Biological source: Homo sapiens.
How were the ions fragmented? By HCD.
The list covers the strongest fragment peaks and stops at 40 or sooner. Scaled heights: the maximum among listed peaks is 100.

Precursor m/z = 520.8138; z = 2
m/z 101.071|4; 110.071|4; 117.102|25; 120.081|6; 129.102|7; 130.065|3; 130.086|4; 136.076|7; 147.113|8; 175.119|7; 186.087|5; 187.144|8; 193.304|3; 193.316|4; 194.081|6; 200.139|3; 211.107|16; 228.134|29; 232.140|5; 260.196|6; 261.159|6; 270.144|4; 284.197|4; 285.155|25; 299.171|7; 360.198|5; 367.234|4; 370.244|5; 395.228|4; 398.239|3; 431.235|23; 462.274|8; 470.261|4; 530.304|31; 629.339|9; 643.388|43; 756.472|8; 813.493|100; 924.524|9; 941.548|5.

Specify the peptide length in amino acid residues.
Number of residues: 10.

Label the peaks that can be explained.
175.119 y1; 232.140 y2; 360.198 y3; 431.235 y4; 530.304 y5; 643.388 y6; 756.472 y7; 813.493 y8; 941.548 y9; 228.134 b2; 285.155 b3; 398.239 b4; 924.524 y9-NH3; 211.107 b2-NH3; 200.139 a2; 370.244 a4; 186.087 int. QG; 284.197 int. GLL; 299.171 int. QGL; 101.071 immonium Q

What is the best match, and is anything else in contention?
VQGLLVAQGR (99%)

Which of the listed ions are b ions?
b2, b3 and b4.